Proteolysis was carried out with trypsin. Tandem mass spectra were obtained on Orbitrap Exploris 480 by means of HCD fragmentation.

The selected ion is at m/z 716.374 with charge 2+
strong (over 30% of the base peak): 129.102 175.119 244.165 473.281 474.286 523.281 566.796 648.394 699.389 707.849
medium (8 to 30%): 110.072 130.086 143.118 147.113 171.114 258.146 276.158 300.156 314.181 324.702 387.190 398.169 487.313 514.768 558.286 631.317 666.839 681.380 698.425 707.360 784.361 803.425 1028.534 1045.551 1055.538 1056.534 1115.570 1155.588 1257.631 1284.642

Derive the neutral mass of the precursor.
Subtract 1.00728 from the m/z and multiply the result by 2: 1430.733 Da.

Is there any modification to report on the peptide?
No, none to report.

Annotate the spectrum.
a2 = 143.118; b2 = 171.114; y1 = 175.119; b3 = 300.156; b4 = 387.190; PQGD internal = 398.169; AVRF internal = 474.286; y9-NH3²⁺ = 514.768; y9²⁺ = 523.281; y10-NH3²⁺ = 558.286; y10²⁺ = 566.796; y11²⁺ = 631.317; y5 = 648.394; y12²⁺ = 666.839; precursor-H2O²⁺ = 707.360; precursor-NH3²⁺ = 707.849; b8 = 784.361; y7-NH3 = 803.425; y9-NH3 = 1028.534; y9 = 1045.551; y10-NH3 = 1115.570; b12 = 1257.631

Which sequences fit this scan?
* VAESPQGDAVRFR (prob. 99%)

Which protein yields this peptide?
KH domain protein (Amuc_1820, B2UN27), residues 30 to 42.